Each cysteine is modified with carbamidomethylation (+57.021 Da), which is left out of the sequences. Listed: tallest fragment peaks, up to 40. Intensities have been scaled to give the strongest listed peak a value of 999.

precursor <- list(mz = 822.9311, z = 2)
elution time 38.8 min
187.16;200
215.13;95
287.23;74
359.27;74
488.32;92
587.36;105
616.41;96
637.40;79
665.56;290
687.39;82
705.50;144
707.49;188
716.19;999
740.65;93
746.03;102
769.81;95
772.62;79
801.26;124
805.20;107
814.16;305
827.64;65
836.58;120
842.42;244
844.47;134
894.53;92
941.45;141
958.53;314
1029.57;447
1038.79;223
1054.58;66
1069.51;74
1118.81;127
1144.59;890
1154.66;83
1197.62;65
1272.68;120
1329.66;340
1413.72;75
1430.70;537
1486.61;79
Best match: TITGKDANQEVEIAR
How sure: almost certain, 99%
Mods: none
Chemical formula: C68H117N21O26
Calculated monoisotopic mass: 1643.8479 Da
Share of listed intensity explained: 72%
Backbone bonds with an ion: 11 of 14
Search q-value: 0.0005
Species: Pogona vitticeps
Observed mass: 1643.848 Da
Ion assignments: 716.19 [y13++] | 1144.59 [y10+] | 1430.70 [y13+] | 1029.57 [y9+] | 1329.66 [y12+] | 958.53 [y8+] | 814.16 [parent-H2O++] | 665.56 [y12++] | 187.16 [a2+] | 941.45 [y8-NH3+] | 844.47 [y7+] | 1272.68 [y11+] | 587.36 [y5+] | 616.41 [b6+] | 215.13 [b2+] | 488.32 [y4+] | 687.39 [b7+] | 772.62 [y14++] | 1413.72 [y13-NH3+] | 359.27 [y3+] | 827.64 [y7-NH3+]

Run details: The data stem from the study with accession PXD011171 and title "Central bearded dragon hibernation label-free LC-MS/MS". Material from Pogona vitticeps was analysed. The proteins were cleaved with trypsin. Spectrometer: Orbitrap Fusion Lumos. Expect fragment mass errors of up to 0.5 m/z.